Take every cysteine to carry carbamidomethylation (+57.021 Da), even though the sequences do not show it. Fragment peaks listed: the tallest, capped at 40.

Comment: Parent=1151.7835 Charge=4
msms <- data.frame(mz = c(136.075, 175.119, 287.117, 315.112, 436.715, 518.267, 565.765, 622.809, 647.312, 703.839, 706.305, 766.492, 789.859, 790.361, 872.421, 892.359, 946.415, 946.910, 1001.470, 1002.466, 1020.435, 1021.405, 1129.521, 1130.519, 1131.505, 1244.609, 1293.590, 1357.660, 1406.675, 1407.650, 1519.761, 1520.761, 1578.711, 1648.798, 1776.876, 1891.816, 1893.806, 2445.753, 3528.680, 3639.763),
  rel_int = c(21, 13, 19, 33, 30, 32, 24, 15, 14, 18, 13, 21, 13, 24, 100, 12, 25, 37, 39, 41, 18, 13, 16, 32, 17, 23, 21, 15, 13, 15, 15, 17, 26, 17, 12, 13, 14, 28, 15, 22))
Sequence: RPSYTN(deam)GPQEIYIQQGNGIFGMIFPGCPSTYQEPQESQQR
Assignment confidence: likely, 65%
Other possibilities: RPSYTNGPQ(deam)EIYIQQGNGIFGMIFPGCPSTYQEPQESQQR - long shot, 5%; something unlisted - long shot, 30%
Measured neutral mass: 4603.105 Da
Peaks accounted for for the first candidate:
ion	m/z
y7	872.421
b9	1002.466
y8	1001.470
y16 2+ M+1	946.910
internal-PGC	315.112
y4	518.267
y7 2+	436.715
y16 2+	946.415
Imm-Y	136.075
b10	1131.505
b14	1648.798
y9	1129.521
b12	1407.650
y5	647.312
internal-PSTYQE	706.305
y16	1891.816
y1	175.119
b15	1776.876

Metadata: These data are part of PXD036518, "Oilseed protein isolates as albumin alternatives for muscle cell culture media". Sample details: organism: Glycine max; material: soybean protein isolate; extract: alkaline extraction, acid precipitation, soluble at pH 7.2, ultrafiltration 3 kDa. The digesting enzyme was trypsin. MS2 spectra: HCD, acquired on Orbitrap Exploris 480.